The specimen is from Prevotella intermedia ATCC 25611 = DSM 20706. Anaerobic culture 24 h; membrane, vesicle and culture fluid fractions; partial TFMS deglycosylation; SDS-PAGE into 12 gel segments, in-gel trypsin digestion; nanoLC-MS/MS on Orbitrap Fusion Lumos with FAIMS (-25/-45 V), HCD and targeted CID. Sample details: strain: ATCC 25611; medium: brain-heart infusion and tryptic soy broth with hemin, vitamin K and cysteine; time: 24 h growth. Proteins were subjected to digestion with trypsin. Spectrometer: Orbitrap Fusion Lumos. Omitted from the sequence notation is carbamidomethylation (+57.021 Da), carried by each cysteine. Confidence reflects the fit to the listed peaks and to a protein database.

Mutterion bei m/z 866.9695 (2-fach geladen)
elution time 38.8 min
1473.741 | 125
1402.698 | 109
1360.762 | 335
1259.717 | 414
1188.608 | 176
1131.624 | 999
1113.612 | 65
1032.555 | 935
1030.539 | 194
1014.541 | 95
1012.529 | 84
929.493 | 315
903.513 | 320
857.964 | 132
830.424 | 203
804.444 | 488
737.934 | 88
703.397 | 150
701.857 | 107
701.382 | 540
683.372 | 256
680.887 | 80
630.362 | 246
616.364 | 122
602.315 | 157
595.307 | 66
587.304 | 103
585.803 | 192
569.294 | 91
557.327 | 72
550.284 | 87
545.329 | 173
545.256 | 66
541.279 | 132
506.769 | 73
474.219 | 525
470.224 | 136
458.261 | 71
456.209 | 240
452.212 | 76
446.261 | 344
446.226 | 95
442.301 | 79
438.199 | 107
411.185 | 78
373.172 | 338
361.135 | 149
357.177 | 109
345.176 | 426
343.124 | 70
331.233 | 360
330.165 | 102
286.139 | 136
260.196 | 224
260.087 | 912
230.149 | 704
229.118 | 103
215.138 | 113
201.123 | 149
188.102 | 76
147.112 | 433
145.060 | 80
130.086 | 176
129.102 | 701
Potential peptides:
  SGDITKVQ[+0.9840]VTSAVDALK - very strong
Elemental formula: C74H129N19O28
Monoisotopic mass: 1731.9254 Da
Bonds covered: 15 of 16
Observed mass: 1731.924 Da
Fragment ions: 129.102 [y1-H2O] | 130.086 [y1-NH3] | 145.060 [b2] | 147.112 [y1] | 201.123 [int VT] | 215.138 [int IT] | 229.118 [int DI] | 230.149 [int TK] | 260.087 [b3] | 260.196 [y2] | 286.139 [int GDI] | 330.165 [int DIT] | 331.233 [y3] | 345.176 [a4] | 357.177 [int AVDA] | 373.172 [b4] | 442.301 [int ITKV] | 446.226 [a5] | 446.261 [y4] | 456.209 [b5-H2O] | 458.261 [int DITK] | 474.219 [b5] | 506.769 [b10-H2O++] | 545.329 [y5] | 550.284 [b11-H2O++] | 585.803 [b12-H2O++] | 602.315 [b6] | 616.364 [y6] | 630.362 [y12++] | 680.887 [y13++] | 683.372 [b7-H2O] | 701.382 [b7] | 701.857 [b14++] | 703.397 [y7] | 804.444 [y8] | 830.424 [b8] | 857.964 [prec-H2O++] | 903.513 [y9] | 929.493 [b9] | 1012.529 [b10-H2O] | 1014.541 [y10-H2O] | 1030.539 [b10] | 1032.555 [y10] | 1113.612 [y11-H2O] | 1131.624 [y11] | 1188.608 [b12] | 1259.717 [y12] | 1360.762 [y13] | 1402.698 [b14] | 1473.741 [b15]